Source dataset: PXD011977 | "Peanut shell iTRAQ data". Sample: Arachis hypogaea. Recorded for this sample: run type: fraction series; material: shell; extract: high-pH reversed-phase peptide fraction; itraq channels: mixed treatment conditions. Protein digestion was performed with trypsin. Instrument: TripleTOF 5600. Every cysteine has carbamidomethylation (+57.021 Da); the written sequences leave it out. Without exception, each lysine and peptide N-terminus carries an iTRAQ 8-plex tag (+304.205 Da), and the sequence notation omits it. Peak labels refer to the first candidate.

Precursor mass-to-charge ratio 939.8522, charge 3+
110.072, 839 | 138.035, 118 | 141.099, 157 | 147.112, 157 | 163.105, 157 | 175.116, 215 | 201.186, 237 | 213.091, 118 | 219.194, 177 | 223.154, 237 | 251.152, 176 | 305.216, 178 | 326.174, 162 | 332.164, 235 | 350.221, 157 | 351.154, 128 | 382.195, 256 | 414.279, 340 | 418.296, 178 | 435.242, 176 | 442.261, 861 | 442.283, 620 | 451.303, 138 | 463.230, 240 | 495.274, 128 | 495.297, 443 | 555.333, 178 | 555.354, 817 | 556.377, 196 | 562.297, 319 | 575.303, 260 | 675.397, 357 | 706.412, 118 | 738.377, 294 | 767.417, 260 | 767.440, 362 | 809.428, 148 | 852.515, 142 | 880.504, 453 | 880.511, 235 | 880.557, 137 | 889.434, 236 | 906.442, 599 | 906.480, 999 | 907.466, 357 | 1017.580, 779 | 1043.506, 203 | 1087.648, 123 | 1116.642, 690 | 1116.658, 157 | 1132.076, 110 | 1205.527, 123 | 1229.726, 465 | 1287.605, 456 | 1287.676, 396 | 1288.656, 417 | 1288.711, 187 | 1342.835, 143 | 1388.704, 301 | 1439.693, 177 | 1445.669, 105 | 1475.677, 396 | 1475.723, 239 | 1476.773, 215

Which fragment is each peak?
110.07	Imm-H
175.12	y1
414.28	a1
463.23	internal-PDLH
555.35	b2
562.30	internal-PDLHV
706.41	b10-H2O^2+
738.38	y6
767.44	b4
809.43	y7
880.51	b5
889.43	y8-NH3
906.48	y8
1017.58	b6
1116.64	b7
1132.08	y20^2+
1229.73	b8
1342.84	b9
1388.70	y12
1475.72	y13

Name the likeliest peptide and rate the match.
HIPDLHVLISTPFHPAYVTAER
Conf.: near certain